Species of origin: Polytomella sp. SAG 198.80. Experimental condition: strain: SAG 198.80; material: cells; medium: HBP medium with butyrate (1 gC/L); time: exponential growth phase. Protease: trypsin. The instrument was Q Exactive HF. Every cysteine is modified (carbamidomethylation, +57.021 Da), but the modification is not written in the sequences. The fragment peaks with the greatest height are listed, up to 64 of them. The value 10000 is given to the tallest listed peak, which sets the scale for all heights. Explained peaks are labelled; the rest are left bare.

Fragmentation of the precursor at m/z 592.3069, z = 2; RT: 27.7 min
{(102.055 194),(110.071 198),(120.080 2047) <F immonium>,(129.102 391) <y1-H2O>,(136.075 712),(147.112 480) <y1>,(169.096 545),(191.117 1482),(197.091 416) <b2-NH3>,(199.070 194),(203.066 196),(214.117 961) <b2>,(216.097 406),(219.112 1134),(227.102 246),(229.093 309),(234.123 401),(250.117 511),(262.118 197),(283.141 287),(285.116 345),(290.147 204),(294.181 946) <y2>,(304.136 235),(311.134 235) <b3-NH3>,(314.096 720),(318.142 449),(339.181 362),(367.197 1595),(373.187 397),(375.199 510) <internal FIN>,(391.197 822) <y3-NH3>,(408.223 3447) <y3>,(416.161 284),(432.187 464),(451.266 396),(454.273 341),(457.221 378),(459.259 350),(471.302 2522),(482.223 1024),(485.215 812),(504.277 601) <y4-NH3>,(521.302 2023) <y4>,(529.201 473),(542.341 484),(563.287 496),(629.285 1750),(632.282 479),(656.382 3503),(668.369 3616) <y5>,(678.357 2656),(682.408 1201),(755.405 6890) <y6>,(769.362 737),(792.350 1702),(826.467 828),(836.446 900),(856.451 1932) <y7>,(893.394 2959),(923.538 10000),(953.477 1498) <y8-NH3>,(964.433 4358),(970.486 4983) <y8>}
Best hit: VNNTSFINFK
Assignment confidence: 99%
PTMs: none
Monoisotopic mass: 1182.6033 Da
Error: -3.4 ppm
Matched intensity: 39%
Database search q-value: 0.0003
From protein: pyruvate decarboxylase (PPAR00522_LOCUS19080, A0A7S0VED7)
Location: 342-351
Order taken from the database: V1-N2